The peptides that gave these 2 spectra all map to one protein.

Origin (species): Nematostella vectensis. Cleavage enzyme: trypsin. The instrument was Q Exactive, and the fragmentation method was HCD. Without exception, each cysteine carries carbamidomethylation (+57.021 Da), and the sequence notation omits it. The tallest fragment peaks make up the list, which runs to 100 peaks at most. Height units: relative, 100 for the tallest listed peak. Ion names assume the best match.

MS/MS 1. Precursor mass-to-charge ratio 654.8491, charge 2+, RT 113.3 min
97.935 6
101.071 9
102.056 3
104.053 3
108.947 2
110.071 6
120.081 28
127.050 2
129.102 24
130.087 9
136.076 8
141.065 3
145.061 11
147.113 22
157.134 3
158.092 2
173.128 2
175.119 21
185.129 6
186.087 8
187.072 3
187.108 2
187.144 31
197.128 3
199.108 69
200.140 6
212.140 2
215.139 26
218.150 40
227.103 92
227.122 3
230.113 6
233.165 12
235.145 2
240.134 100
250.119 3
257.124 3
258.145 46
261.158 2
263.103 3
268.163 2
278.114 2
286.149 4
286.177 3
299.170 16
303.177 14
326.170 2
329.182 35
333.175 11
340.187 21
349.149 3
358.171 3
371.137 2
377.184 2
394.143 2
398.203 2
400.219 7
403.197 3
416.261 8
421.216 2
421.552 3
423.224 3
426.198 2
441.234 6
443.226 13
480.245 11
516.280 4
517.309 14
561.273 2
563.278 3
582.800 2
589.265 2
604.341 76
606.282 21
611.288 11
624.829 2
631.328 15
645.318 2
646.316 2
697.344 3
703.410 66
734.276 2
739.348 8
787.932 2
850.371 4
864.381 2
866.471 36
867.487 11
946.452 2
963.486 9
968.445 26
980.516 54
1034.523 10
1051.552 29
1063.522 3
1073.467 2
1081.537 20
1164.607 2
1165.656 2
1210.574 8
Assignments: 175.119: y1 +R, 303.177: y2 +Q, 416.261: y3 +L, 517.309: y4 +T, 604.341: y5 +S, 703.410: y6 +V, 866.471: y7 +Y, 980.516: y8 +N, 1051.552: y9 +A, 145.061: b1 +[+43.0058]-T, 258.145: b2 +L, 329.182: b3 +A, 443.226: b4 +N, 606.282: b5 +Y, 158.092: y1-NH3, 286.149: y2-NH3, 963.486: y8-NH3, 1034.523: y9-NH3, 240.134: b2-H2O, 426.198: b4-NH3, 589.265: b5-NH3, 157.134: int LA-CO, 185.129: int LA, 186.087: int AN, 187.108: int VS, 187.144: int TL-CO, 197.128: int TL-H2O, 215.139: int TL, 250.119: int NY-CO, 278.114: int NY, 299.170: int LAN, 349.149: int ANY, 377.184: int NYV, 101.071: Q immonium, 136.076: Y immonium
Matches:
* [+43.0058]-TLANYVSTLQR, strong

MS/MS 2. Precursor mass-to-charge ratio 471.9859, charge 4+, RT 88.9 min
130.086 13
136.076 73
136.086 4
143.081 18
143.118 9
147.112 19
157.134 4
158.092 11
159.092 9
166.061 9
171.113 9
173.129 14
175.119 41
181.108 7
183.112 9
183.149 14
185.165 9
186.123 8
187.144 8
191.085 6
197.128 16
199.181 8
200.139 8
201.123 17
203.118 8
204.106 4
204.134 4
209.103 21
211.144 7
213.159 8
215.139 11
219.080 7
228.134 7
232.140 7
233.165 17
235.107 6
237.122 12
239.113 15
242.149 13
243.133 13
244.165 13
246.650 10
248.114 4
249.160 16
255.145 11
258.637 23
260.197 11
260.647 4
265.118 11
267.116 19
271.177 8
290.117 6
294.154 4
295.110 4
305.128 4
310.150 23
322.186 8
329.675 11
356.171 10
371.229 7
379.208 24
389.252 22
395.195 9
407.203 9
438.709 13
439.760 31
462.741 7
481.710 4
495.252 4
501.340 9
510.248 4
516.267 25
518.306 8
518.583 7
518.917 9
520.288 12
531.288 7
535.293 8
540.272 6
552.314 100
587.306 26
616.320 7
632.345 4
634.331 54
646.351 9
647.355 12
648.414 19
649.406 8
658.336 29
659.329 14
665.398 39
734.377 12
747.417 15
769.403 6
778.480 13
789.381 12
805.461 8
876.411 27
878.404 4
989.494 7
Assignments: 175.119: y1 +R, 232.140: y2 +G, 379.208: y3 +F, 516.267: y4 +H, 258.637: y4 2+, 587.306: y5 +A, 294.154: y5 2+, 658.336: y6 +A, 329.675: y6 2+, 789.381: y7 +M, 395.195: y7 2+, 876.411: y8 +S, 438.709: y8 2+, 989.494: y9 +L, 495.252: y9 2+, 518.583: y13 3+, 158.092: y1-NH3, 233.165: a2, 290.117: int SMA, 356.171: int FAH, 136.076: Y immonium, 518.917: y13 3+ M+1
Matches:
* LFAHYTYLSMAAHFGR, very strong

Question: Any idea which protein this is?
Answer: Ferritin (NEMVEDRAFT_v1g208427, A7S8I5).

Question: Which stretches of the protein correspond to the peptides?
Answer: LFAHYTYLSMAAHFGR (101-116), TLANYVSTLQR (220-230).

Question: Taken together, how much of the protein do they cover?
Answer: Out of 248 residues, 27; that is 11%.